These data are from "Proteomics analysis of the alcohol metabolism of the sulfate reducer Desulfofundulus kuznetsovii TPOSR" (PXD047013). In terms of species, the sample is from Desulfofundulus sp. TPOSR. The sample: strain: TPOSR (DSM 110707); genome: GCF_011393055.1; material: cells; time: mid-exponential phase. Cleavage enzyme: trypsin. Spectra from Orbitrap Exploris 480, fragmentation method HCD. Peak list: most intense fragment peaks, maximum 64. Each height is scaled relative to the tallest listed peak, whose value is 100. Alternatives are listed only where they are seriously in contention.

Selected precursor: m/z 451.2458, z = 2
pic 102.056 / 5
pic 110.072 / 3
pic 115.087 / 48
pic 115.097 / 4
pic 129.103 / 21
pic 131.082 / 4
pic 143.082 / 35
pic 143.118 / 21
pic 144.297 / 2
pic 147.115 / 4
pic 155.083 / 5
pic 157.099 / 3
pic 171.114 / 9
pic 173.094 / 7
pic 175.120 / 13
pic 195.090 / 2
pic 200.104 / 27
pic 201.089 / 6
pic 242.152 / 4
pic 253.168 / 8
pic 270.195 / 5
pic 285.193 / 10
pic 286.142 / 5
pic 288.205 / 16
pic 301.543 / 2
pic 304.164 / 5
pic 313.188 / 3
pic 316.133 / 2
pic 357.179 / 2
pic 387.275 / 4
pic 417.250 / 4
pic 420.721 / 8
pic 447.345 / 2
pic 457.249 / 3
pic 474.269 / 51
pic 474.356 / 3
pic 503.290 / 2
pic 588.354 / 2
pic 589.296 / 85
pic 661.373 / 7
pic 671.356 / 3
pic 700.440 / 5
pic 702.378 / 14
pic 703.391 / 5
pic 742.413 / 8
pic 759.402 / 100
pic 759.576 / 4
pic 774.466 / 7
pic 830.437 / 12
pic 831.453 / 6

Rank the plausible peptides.
AAGLDGIER (highly likely)

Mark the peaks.
102.056 [Imm-E], 115.087 [a2], 143.082 [b2], 143.118 [int GL-CO], 171.114 [int GL], 175.120 [y1], 200.104 [b3], 242.152 [int AGL], 285.193 [a4], 286.142 [int GLD], 304.164 [y2], 313.188 [b4], 357.179 [int AGLD], 417.250 [y3], 474.269 [y4], 589.296 [y5], 702.378 [y6], 759.402 [y7], 830.437 [y8]

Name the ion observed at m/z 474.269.
The peak at m/z 474.269 is assigned to y4, which represents the last 4 residues (GIER), charge 1+.

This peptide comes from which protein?
Glutamine synthetase (SAMN02745219_02631, A0A1M6JK57, Desulfofundulus thermosubterraneus), residues 351 to 359.

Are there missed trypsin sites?
None were missed.

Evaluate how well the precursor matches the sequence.
m/z calculated: 451.2405. Resulting error: +11.7 ppm.